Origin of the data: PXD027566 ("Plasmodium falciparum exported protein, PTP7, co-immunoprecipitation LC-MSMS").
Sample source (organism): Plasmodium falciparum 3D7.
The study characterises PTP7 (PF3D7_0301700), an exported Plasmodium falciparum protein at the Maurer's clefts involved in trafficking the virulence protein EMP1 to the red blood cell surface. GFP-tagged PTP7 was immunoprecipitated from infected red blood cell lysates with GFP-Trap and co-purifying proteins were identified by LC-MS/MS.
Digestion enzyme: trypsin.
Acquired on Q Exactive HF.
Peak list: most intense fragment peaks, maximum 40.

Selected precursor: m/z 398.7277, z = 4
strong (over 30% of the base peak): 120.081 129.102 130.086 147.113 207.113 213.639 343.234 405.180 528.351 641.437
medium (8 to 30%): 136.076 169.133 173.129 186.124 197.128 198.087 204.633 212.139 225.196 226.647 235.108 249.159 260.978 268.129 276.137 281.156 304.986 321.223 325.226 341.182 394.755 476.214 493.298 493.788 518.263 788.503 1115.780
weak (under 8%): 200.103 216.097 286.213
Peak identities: 147.11 (y1 +K), 343.23 (y3 +PV), 528.35 (y5 +GK), 641.44 (y6 +L), 321.22 (y6++), 788.50 (y7 +F), 394.76 (y7++), 276.14 (b2 +M(+15.99)K), 405.18 (b3 +E), 518.26 (b4 +I), 129.10 (y1-H2O), 130.09 (y1-NH3), 325.23 (y3-H2O), 493.30 (y9-H2O++), 493.79 (y9-NH3++), 212.14 (b2-CH4SO), 341.18 (b3-CH4SO), 169.13 (int PV-CO), 186.12 (int GK), 197.13 (int PV), 198.09 (int QS-H2O), 200.10 (int AQ), 207.11 (int SF-CO), 216.10 (int QS), 235.11 (int SF), 120.08 (imm(F))
Match: M(+15.99)KEIAQSFLGKPVK (near certain)
Mods: oxidation on M1; Calculated monoisotopic mass: 1590.8803 Da; Intensity explained: 79%; Cleavages seen: 8 of 13; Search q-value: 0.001; From protein: Endoplasmic reticulum chaperone BIP (PF3D7_0917900, Q8I2X4); Residues: 151-164; Neutral mass: 1590.882 Da; Order not fixed by the main ion series: M1-K2, A5-S7, G10-K11, P12-V13